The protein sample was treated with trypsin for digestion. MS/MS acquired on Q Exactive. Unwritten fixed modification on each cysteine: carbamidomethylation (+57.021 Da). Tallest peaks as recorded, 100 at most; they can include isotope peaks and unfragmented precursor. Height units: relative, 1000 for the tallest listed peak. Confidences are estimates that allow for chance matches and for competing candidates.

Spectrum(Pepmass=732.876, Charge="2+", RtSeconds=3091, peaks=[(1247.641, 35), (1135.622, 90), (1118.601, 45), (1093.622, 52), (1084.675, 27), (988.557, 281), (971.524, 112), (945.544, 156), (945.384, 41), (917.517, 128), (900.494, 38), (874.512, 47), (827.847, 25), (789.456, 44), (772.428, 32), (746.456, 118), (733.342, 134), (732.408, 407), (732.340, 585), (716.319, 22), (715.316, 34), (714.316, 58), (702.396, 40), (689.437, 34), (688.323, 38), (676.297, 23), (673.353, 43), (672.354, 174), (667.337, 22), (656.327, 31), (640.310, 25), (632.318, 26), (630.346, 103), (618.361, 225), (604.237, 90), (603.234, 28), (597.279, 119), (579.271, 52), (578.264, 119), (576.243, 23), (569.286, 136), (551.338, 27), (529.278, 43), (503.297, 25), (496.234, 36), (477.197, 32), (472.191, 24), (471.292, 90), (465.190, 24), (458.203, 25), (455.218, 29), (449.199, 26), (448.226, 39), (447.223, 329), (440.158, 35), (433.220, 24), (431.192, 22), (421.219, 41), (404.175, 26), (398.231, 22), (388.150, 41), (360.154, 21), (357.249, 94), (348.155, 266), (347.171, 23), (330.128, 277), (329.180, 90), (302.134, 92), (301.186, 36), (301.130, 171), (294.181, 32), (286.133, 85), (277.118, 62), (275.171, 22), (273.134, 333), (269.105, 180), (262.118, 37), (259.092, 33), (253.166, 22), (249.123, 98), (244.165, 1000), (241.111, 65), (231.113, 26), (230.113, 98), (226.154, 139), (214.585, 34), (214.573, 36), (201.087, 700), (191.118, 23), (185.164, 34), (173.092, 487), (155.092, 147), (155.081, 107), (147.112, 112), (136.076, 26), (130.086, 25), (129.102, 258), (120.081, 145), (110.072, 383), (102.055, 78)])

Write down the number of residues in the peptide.
Residue count: 12.

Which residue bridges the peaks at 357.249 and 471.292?
Between the peaks lies a gap of 114.043, matching asparagine (N), for which the residue mass is 114.043.

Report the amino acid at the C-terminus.
Residue: lysine (K).

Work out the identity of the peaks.
244.165 y2
201.087 b2
173.092 a2
988.557 y8
330.128 b3
348.155 int EFA
129.102 y1-H2O
618.361 y5
120.081 imm(F)
226.154 y2-H2O
917.517 y7
147.112 y1
971.524 y8-NH3
249.123 int EF-CO
357.249 y3
1135.622 y9
471.292 y4
102.055 imm(E)
277.118 int EF
1118.601 y9-NH3
789.456 y6
900.494 y7-NH3
262.118 int FN
1247.641 y10-NH3
259.092 int EE
477.197 b4
772.428 y6-NH3
449.199 a4
130.086 y1-NH3
433.220 int K(carb)FN
676.297 b6
347.171 int FAQ

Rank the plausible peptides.
AEEFAQK(carb)FNIPK
ID confidence: strong, 90%

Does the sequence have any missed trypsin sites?
No missed sites.

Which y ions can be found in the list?
y1, y2, y3, y4, y5, y6, y7, y8 and y9.

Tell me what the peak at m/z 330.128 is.
Ion b3 is the peak at m/z 330.128: the first 3 residues (AEE), charge 1+.

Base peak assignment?
You are looking at y2 at m/z 244.165, which corresponds to the last 2 residues (PK), charge 1+.